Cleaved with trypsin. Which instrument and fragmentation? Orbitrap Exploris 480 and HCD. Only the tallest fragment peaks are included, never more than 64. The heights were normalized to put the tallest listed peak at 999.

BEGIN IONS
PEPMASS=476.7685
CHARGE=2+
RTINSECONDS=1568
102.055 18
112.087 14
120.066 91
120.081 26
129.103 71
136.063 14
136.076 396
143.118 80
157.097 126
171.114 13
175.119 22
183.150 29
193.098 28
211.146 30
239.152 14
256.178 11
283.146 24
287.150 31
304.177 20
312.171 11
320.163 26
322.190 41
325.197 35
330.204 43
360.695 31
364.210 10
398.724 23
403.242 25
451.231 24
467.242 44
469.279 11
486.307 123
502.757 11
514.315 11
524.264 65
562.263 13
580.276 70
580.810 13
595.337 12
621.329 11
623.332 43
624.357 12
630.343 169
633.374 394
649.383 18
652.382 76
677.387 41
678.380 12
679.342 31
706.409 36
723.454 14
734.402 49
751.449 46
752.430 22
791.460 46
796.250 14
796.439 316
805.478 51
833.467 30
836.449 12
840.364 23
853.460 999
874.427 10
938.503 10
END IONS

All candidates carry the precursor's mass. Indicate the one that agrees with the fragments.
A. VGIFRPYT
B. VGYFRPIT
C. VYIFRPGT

Answer: B

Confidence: near certain, 99%
What each peak is: 120.07: y1; 330.20: y3; 486.31: y4; 633.37: y5; 796.44: y6; 398.72: y6^2+; 853.46: y7; 157.10: b2; 320.16: b3; 623.33: b5; 312.17: b5^2+; 360.70: b6^2+; 833.47: b7; 102.06: y1-18; 469.28: y4-17; 129.10: a2; 595.34: a5; 805.48: a7; 183.15: internal PI-28; 211.15: internal PI; 304.18: internal FR; 467.24: internal YFR; 514.32: internal FRPI; 524.26: internal GYFR; 112.09: immonium R-17; 120.08: immonium F; 136.08: immonium Y